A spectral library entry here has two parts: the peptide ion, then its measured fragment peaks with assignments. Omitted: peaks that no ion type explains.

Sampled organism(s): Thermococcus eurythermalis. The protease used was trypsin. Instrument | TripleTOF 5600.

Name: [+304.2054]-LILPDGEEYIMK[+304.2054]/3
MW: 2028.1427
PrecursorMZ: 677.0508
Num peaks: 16
136.074 999 imm Y
213.086 121 internal PD
305.209 225 cleaved tag
390.296 95 a1
399.150 199 internal PDGE
418.291 904 b1
451.313 607 y1
503.379 82 a2
531.375 993 b2
582.350 670 y2
616.463 73 a3
644.458 932 b3
695.440 177 y3
856.546 105 b5
1042.621 91 b7
1171.644 145 b8
P(correct): 99%

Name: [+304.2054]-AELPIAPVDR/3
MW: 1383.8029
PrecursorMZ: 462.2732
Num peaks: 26
141.100 54 internal AP-CO
158.092 72 y1-NH3
169.096 69 internal AP
169.132 152 internal PV-CO
175.118 462 y1
183.148 327 internal LP-CO
197.128 84 internal PV
211.145 134 internal LP
273.120 85 y2-NH3
282.181 60 internal PIA
290.145 54 y2
305.211 158 cleaved tag
312.155 84 internal PVD
348.252 66 a1
376.248 558 b1
389.214 82 y3
469.239 138 y4-NH3
477.296 213 a2
486.265 409 y4
505.289 999 b2
540.276 59 y5-NH3
557.305 512 y5
590.376 85 a3
618.377 406 b3
670.385 211 y6
767.440 262 y7
P(correct): 99%

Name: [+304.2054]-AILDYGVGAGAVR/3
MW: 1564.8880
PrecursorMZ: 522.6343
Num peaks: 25
129.101 91 internal GV-CO
136.074 627 imm Y
157.096 57 internal GV
158.090 54 y1-NH3
175.117 269 y1
186.085 93 internal GAG
257.122 138 internal GAGA
257.158 107 y2-NH3
305.209 164 cleaved tag
328.198 102 y3-NH3
348.252 64 a1
376.245 999 b1
402.247 224 y4
461.333 113 a2
473.285 174 y5
489.330 586 b2
513.282 71 y6-NH3
530.302 910 y6
602.416 133 b3
629.370 127 y7
686.401 282 y8
717.440 709 b4
849.449 85 y9
937.534 141 b6
964.489 55 y10
P(correct): 99%

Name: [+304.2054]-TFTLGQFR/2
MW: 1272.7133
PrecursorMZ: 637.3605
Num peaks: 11
175.118 123 y1
305.158 78 y2-NH3
406.255 77 b1
490.241 50 y4-NH3
507.266 98 y4
553.320 50 b2
620.352 82 y5
654.374 41 b3
721.402 124 y6
868.471 188 y7
1273.720 999 precursor
P(correct): 99%